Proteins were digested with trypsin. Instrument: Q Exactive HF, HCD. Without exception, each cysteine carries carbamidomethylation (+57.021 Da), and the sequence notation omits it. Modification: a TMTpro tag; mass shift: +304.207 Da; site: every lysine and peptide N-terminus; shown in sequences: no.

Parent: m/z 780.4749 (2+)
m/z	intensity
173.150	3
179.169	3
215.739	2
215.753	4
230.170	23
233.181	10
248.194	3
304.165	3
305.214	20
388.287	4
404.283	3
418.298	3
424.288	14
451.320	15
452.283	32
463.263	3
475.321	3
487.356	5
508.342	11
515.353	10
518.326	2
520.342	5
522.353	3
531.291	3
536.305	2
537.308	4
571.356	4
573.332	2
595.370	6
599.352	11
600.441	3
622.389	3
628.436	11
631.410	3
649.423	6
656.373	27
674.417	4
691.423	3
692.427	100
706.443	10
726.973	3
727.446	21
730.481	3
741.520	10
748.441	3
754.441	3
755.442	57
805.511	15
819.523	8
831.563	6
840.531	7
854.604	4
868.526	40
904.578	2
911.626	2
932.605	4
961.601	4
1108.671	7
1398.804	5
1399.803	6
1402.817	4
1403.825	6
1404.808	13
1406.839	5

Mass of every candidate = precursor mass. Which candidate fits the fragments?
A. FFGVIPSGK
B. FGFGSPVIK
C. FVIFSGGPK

(A)
Matched b and y ion counts: 13 for A, 6 for B and 3 for C.

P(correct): 99%
Ions assigned:
451.320	y1
508.342	y2
595.370	y3
692.427	y4
805.511	y5
904.578	y6
961.601	y7
1108.671	y8
452.283	b1
599.352	b2
656.373	b3
755.442	b4
868.526	b5
674.417	y4-H2O
424.288	a1
571.356	a2
727.446	a4
840.531	a5
304.165	int. FGV
305.214	cleaved tag